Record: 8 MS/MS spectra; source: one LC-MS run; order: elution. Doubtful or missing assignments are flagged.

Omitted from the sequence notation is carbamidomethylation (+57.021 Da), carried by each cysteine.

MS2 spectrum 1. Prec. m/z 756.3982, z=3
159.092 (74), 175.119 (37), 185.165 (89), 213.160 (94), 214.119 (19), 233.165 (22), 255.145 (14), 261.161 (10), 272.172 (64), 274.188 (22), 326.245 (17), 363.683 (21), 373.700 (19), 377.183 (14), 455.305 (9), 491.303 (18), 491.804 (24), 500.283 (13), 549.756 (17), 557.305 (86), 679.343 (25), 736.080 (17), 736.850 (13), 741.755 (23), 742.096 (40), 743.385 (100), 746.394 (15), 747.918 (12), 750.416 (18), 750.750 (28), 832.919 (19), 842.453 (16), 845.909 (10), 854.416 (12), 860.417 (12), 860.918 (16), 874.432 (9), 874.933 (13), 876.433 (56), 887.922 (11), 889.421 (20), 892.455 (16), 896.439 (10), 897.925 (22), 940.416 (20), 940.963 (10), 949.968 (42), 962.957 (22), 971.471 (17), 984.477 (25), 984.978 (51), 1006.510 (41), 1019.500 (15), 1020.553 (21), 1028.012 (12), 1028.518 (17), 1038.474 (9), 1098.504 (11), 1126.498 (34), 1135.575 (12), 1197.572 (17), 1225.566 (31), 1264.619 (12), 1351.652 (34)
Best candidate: IVIFSGGAK[+43.0058]SEDKNVFEEVR
Estimated confidence: 50%
Identified fragments:
159.092 74 none
175.119 37 y(1)
185.165 89 a(2)
213.160 94 b(2)
214.119 19 none
233.165 22 none
255.145 14 none
261.161 10 none
272.172 64 none
274.188 22 y(2)
326.245 17 b(3)
363.683 21 none
373.700 19 none
377.183 14 none
455.305 9 b(4)-18
491.303 18 none
491.804 24 none
500.283 13 none
549.756 17 none
557.305 86 none
679.343 25 y(5)
736.080 17 none
736.850 13 none
741.755 23 none
742.096 40 none
743.385 100 none
746.394 15 none
747.918 12 none
750.416 18 none
750.750 28 none
832.919 19 none
842.453 16 none
845.909 10 y(15)-17^2+
854.416 12 y(15)^2+
860.417 12 none
860.918 16 none
874.432 9 none
874.933 13 none
876.433 56 none
887.922 11 none
889.421 20 y(16)-17^2+
892.455 16 y(7)
896.439 10 none
897.925 22 none
940.416 20 none
940.963 10 none
949.968 42 none
962.957 22 y(17)-17^2+
971.471 17 y(17)^2+
984.477 25 none
984.978 51 none
1006.510 41 none
1019.500 15 y(18)-17^2+
1020.553 21 y(8)
1028.012 12 y(18)^2+
1028.518 17 y(18)^2+ iso1
1038.474 9 none
1098.504 11 none
1126.498 34 none
1135.575 12 y(9)
1197.572 17 none
1225.566 31 none
1264.619 12 y(10)
1351.652 34 y(11)

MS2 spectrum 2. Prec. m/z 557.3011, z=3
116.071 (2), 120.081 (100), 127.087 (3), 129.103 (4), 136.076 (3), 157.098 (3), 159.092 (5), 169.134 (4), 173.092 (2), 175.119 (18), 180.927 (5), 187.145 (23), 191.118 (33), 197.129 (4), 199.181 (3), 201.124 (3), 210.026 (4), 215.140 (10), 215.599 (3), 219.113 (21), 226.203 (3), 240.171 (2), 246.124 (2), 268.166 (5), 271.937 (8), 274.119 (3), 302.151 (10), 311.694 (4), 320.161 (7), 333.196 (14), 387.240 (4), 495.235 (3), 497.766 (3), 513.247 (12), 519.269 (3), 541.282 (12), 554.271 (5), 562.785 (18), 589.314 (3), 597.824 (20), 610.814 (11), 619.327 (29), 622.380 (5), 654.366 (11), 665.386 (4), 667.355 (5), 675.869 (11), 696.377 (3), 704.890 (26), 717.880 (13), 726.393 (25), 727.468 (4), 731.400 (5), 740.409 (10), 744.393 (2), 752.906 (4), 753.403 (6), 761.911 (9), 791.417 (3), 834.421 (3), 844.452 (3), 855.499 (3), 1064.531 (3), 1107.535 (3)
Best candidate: FATILSWADK[+43.0058]YRR
Estimated confidence: 60%
Identified fragments:
116.071 2 none
120.081 100 imm(F)
127.087 3 none
129.103 4 none
136.076 3 imm(Y)
157.098 3 none
159.092 5 imm(W)
169.134 4 none
173.092 2 internal AT
175.119 18 y(1)
180.927 5 none
187.145 23 internal TI-28
191.118 33 a(2)
197.129 4 internal TI-18
199.181 3 none
201.124 3 internal LS
210.026 4 none
215.140 10 internal TI
215.599 3 none
219.113 21 b(2)
226.203 3 none
240.171 2 none
246.124 2 internal SW-28
268.166 5 none
271.937 8 none
274.119 3 internal SW
302.151 10 b(3)-18
311.694 4 none
320.161 7 b(3)
333.196 14 y(4)^2+
387.240 4 none
495.235 3 none
497.766 3 none
513.247 12 none
519.269 3 y(7)^2+
541.282 12 none
554.271 5 y(8)-17^2+
562.785 18 y(8)^2+
589.314 3 none
597.824 20 none
610.814 11 y(9)-17^2+
619.327 29 y(9)^2+
622.380 5 none
654.366 11 none
665.386 4 y(4)
667.355 5 y(10)-17^2+
675.869 11 y(10)^2+
696.377 3 none
704.890 26 none
717.880 13 y(11)-17^2+
726.393 25 y(11)^2+
727.468 4 none
731.400 5 none
740.409 10 none
744.393 2 none
752.906 4 y(12)-18^2+
753.403 6 y(12)-17^2+
761.911 9 y(12)^2+
791.417 3 none
834.421 3 y(6)-17
844.452 3 none
855.499 3 none
1064.531 3 none
1107.535 3 y(8)-17

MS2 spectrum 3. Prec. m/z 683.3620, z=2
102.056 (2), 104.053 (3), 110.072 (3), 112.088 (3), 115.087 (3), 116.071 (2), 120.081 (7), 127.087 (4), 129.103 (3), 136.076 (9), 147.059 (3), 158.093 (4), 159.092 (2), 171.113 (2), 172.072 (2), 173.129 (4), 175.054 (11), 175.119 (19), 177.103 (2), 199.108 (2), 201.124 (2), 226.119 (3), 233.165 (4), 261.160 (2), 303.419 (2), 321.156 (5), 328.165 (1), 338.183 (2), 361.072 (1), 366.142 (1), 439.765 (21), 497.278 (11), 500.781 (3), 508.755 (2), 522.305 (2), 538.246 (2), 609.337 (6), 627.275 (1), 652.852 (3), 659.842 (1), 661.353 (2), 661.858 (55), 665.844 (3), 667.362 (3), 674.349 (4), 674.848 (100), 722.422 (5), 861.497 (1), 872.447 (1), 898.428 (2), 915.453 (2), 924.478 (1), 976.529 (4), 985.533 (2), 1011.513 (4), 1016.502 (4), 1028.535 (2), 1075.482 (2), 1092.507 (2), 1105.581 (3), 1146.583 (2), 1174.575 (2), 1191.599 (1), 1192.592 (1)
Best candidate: [+43.0058]-SLEDRISALYR
Estimated confidence: 90%
Monoisotopic mass: 1364.7048 Da; Precursor error: +3.4 ppm; Order not fixed by the main ion series: S1-E3
Identified fragments:
102.056 2 imm(E)
104.053 3 none
110.072 3 none
112.088 3 imm(R-17)
115.087 3 none
116.071 2 none
120.081 7 none
127.087 4 none
129.103 3 none
136.076 9 imm(Y)
147.059 3 none
158.093 4 y(1)-17
159.092 2 none
171.113 2 none
172.072 2 none
173.129 4 internal IS-28
175.054 11 none
175.119 19 y(1)
177.103 2 none
199.108 2 none
201.124 2 internal IS
226.119 3 b(2)-18
233.165 4 none
261.160 2 none
303.419 2 none
321.156 5 y(2)-17
328.165 1 none
338.183 2 y(2)
361.072 1 none
366.142 1 none
439.765 21 y(7)^2+
497.278 11 y(8)^2+
500.781 3 none
508.755 2 none
522.305 2 y(4)
538.246 2 none
609.337 6 y(5)
627.275 1 b(5)-17
652.852 3 none
659.842 1 none
661.353 2 none
661.858 55 none
665.844 3 none
667.362 3 none
674.349 4 prec-18^2+
674.848 100 prec-17^2+
722.422 5 y(6)
861.497 1 y(7)-17
872.447 1 none
898.428 2 b(8)-17
915.453 2 b(8)
924.478 1 none
976.529 4 y(8)-17
985.533 2 none
1011.513 4 b(9)-17
1016.502 4 none
1028.535 2 b(9)
1075.482 2 none
1092.507 2 none
1105.581 3 none
1146.583 2 none
1174.575 2 b(10)-17
1191.599 1 b(10)
1192.592 1 none

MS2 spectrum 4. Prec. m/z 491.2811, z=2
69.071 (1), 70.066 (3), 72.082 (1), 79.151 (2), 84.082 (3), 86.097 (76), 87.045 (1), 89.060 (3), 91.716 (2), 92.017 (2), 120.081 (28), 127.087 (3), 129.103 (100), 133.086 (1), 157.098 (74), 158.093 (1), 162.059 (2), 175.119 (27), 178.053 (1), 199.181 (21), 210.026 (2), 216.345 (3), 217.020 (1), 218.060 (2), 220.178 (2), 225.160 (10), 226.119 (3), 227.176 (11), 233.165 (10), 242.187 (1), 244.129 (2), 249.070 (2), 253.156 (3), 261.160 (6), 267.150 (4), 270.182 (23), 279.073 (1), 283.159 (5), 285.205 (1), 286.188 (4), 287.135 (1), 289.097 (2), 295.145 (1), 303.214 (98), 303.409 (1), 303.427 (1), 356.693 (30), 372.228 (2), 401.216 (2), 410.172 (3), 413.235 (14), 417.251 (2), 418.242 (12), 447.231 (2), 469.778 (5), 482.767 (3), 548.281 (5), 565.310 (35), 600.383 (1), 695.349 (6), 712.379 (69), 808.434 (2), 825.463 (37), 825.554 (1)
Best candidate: [+43.0058]-ILFFDKR
Estimated confidence: 85%
Monoisotopic mass: 980.5444 Da; Precursor error: +3.4 ppm; Order not fixed by the main ion series: none
Identified fragments:
69.071 1 none
70.066 3 none
72.082 1 none
79.151 2 none
84.082 3 imm(K-17)
86.097 76 imm(L/I)
87.045 1 none
89.060 3 none
91.716 2 none
92.017 2 none
120.081 28 imm(F)
127.087 3 none
129.103 100 a(1)
133.086 1 none
157.098 74 b(1)
158.093 1 y(1)-17
162.059 2 none
175.119 27 y(1)
178.053 1 none
199.181 21 none
210.026 2 none
216.345 3 none
217.020 1 none
218.060 2 none
220.178 2 none
225.160 10 none
226.119 3 none
227.176 11 none
233.165 10 internal LF-28
242.187 1 a(2)
244.129 2 internal DK
249.070 2 none
253.156 3 none
261.160 6 internal LF
267.150 4 internal FF-28
270.182 23 b(2)
279.073 1 none
283.159 5 y(4)^2+
285.205 1 y(2)-18
286.188 4 y(2)-17
287.135 1 none
289.097 2 none
295.145 1 internal FF
303.214 98 y(2)
303.409 1 none
303.427 1 none
356.693 30 y(5)^2+
372.228 2 none
401.216 2 y(3)-17
410.172 3 internal FFD
413.235 14 y(6)^2+
417.251 2 b(3)
418.242 12 y(3)
447.231 2 none
469.778 5 none
482.767 3 prec-17^2+
548.281 5 y(4)-17
565.310 35 y(4)
600.383 1 none
695.349 6 y(5)-17
712.379 69 y(5)
808.434 2 y(6)-17
825.463 37 y(6)
825.554 1 none

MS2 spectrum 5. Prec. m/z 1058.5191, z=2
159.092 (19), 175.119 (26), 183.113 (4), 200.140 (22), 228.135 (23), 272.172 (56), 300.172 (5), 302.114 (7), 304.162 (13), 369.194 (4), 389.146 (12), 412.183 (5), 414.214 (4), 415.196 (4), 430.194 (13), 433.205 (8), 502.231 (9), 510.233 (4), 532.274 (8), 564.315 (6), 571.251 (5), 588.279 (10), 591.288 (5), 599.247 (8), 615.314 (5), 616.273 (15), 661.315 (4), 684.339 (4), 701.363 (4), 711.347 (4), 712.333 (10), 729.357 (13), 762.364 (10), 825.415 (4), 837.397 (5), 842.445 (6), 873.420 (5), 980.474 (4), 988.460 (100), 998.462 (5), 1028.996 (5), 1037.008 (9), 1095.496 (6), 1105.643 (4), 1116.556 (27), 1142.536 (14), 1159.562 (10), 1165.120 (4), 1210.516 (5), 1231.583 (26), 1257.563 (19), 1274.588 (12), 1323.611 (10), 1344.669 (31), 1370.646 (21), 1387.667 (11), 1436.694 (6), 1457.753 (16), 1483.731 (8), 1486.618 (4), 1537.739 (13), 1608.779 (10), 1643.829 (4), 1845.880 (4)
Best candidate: NLSDWLLDK[+43.0058]PETEVEER
Estimated confidence: 90%
Monoisotopic mass: 2115.0120 Da; Precursor error: +5.5 ppm; Order not fixed by the main ion series: N1-L2, S3-D4, P10-E11
Identified fragments:
159.092 19 imm(W)
175.119 26 y(1)
183.113 4 none
200.140 22 a(2)
228.135 23 b(2)
272.172 56 none
300.172 5 internal WL
302.114 7 internal DW
304.162 13 y(2)
369.194 4 none
389.146 12 internal SDW
412.183 5 b(4)-18
414.214 4 none
415.196 4 y(3)-18
430.194 13 b(4)
433.205 8 y(3)
502.231 9 internal LSDW
510.233 4 none
532.274 8 y(4)
564.315 6 none
571.251 5 none
588.279 10 a(5)
591.288 5 none
599.247 8 b(5)-17
615.314 5 none
616.273 15 b(5)
661.315 4 y(5)
684.339 4 none
701.363 4 a(6)
711.347 4 b(6)-18
712.333 10 b(6)-17
729.357 13 b(6)
762.364 10 y(6)
825.415 4 b(7)-17
837.397 5 none
842.445 6 b(7)
873.420 5 none
980.474 4 none
988.460 100 y(8)
998.462 5 none
1028.996 5 none
1037.008 9 none
1095.496 6 none
1105.643 4 none
1116.556 27 none
1142.536 14 y(9)-17
1159.562 10 y(9)
1165.120 4 none
1210.516 5 none
1231.583 26 none
1257.563 19 y(10)-17
1274.588 12 y(10)
1323.611 10 none
1344.669 31 none
1370.646 21 y(11)-17
1387.667 11 y(11)
1436.694 6 none
1457.753 16 none
1483.731 8 y(12)-17
1486.618 4 none
1537.739 13 none
1608.779 10 none
1643.829 4 none
1845.880 4 none

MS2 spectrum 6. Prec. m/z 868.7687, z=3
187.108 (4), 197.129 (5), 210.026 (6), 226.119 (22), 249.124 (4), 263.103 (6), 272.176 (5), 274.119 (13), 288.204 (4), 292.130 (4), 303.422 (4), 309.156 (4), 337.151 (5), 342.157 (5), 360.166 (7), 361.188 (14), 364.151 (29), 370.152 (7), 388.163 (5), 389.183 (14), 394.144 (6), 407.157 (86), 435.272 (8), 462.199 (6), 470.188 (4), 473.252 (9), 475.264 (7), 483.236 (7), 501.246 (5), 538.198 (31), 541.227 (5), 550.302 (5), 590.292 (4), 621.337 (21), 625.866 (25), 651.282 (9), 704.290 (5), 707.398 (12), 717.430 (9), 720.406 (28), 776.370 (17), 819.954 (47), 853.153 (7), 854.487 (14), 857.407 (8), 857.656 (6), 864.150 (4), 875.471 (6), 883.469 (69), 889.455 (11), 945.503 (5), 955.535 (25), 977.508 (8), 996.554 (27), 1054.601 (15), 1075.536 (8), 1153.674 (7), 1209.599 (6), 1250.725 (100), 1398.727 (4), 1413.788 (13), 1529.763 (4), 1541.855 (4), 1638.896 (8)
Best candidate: SVSVDSTRIPAGVEMWIWDATQR
Estimated confidence: 90%
Monoisotopic mass: 2603.2802 Da; Precursor error: +1.6 ppm; Order not fixed by the main ion series: S1-V2, S3-I9, P10-E14, A20-R23
Identified fragments:
187.108 4 b(2)
197.129 5 none
210.026 6 none
226.119 22 none
249.124 4 none
263.103 6 none
272.176 5 none
274.119 13 none
288.204 4 none
292.130 4 none
303.422 4 none
309.156 4 none
337.151 5 none
342.157 5 none
360.166 7 none
361.188 14 none
364.151 29 none
370.152 7 none
388.163 5 none
389.183 14 none
394.144 6 none
407.157 86 none
435.272 8 none
462.199 6 none
470.188 4 none
473.252 9 b(9)^2+
475.264 7 y(4)
483.236 7 none
501.246 5 none
538.198 31 none
541.227 5 none
550.302 5 none
590.292 4 y(5)
621.337 21 none
625.866 25 none
651.282 9 none
704.290 5 none
707.398 12 none
717.430 9 none
720.406 28 none
776.370 17 y(6)
819.954 47 none
853.153 7 none
854.487 14 none
857.407 8 none
857.656 6 none
864.150 4 none
875.471 6 none
883.469 69 none
889.455 11 y(7)
945.503 5 b(9)
955.535 25 none
977.508 8 none
996.554 27 none
1054.601 15 none
1075.536 8 y(8)
1153.674 7 none
1209.599 6 y(21)^2+
1250.725 100 none
1398.727 4 b(14)
1413.788 13 none
1529.763 4 b(15)
1541.855 4 none
1638.896 8 none

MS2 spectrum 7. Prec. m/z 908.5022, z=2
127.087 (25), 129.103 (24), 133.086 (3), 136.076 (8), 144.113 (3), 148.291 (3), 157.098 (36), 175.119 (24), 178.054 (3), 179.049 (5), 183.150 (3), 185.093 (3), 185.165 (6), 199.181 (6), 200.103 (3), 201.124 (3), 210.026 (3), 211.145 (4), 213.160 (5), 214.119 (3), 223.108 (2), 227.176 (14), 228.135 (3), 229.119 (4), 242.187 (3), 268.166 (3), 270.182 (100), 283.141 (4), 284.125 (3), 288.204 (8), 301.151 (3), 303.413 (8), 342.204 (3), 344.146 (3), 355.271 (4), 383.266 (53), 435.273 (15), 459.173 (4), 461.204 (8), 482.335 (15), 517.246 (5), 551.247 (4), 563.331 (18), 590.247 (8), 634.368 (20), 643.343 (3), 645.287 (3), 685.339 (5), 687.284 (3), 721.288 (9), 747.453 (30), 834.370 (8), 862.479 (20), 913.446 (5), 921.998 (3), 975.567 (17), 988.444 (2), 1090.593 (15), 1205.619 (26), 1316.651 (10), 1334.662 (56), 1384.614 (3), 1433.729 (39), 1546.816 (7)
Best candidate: [+43.0058]-ILLVEDDLDLAQFIR
Estimated confidence: 90%
Monoisotopic mass: 1814.9778 Da; Precursor error: +6.6 ppm; Order not fixed by the main ion series: none
Identified fragments:
127.087 25 none
129.103 24 a(1)
133.086 3 none
136.076 8 none
144.113 3 none
148.291 3 none
157.098 36 b(1)
175.119 24 y(1)
178.054 3 none
179.049 5 none
183.150 3 none
185.093 3 none
185.165 6 internal LV-28
199.181 6 internal LL-28
200.103 3 internal AQ
201.124 3 internal VE-28
210.026 3 none
211.145 4 none
213.160 5 internal LV
214.119 3 none
223.108 2 none
227.176 14 internal LL
228.135 3 none
229.119 4 internal VE
242.187 3 a(2)
268.166 3 none
270.182 100 b(2)
283.141 4 none
284.125 3 none
288.204 8 y(2)
301.151 3 none
303.413 8 none
342.204 3 internal LVE
344.146 3 internal VED
355.271 4 a(3)
383.266 53 b(3)
435.273 15 y(3)
459.173 4 internal VEDD
461.204 8 none
482.335 15 b(4)
517.246 5 none
551.247 4 none
563.331 18 y(4)
590.247 8 none
634.368 20 y(5)
643.343 3 none
645.287 3 none
685.339 5 none
687.284 3 none
721.288 9 none
747.453 30 y(6)
834.370 8 none
862.479 20 y(7)
913.446 5 none
921.998 3 none
975.567 17 y(8)
988.444 2 none
1090.593 15 y(9)
1205.619 26 y(10)
1316.651 10 y(11)-18
1334.662 56 y(11)
1384.614 3 none
1433.729 39 y(12)
1546.816 7 y(13)

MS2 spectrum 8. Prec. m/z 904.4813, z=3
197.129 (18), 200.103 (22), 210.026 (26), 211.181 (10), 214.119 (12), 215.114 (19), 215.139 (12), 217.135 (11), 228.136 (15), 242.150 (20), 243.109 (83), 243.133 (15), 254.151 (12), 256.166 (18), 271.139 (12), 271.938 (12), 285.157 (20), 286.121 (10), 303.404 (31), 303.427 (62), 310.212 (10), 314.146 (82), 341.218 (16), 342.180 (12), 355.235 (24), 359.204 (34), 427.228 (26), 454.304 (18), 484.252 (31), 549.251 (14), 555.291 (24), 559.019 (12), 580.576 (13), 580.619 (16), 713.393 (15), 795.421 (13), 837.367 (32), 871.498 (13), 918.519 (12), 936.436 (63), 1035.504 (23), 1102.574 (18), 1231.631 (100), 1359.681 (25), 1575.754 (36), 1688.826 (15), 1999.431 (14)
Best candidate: [+43.0058]-AQAIGALLELLTDQPVVVCNGFPSR
Estimated confidence: 85%
Monoisotopic mass: 2710.4112 Da; Precursor error: +4.0 ppm; Order not fixed by the main ion series: A1-Q2, L7-L11, T12-D13, P15-V16, C19-F22, P23-R25
Identified fragments:
197.129 18 internal PV
200.103 22 internal QA
210.026 26 none
211.181 10 none
214.119 12 none
215.114 19 a(2)
215.139 12 internal LT
217.135 11 none
228.136 15 none
242.150 20 internal AIG
243.109 83 b(2)
243.133 15 internal LE
254.151 12 none
256.166 18 none
271.139 12 none
271.938 12 none
285.157 20 none
286.121 10 none
303.404 31 none
303.427 62 none
310.212 10 none
314.146 82 b(3)
341.218 16 none
342.180 12 y(3)-17
355.235 24 internal IGAL
359.204 34 y(3)
427.228 26 b(4)
454.304 18 none
484.252 31 b(5)
549.251 14 none
555.291 24 b(6)
559.019 12 none
580.576 13 none
580.619 16 none
713.393 15 none
795.421 13 none
837.367 32 y(7)
871.498 13 none
918.519 12 none
936.436 63 y(8)
1035.504 23 y(9)
1102.574 18 none
1231.631 100 y(11)
1359.681 25 y(12)
1575.754 36 y(14)
1688.826 15 none
1999.431 14 none

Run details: The sample originates from Candidatus Nitrospira inopinata. Digested with trypsin. The fragmentation method was HCD, and the measurements were made on Q Exactive HF.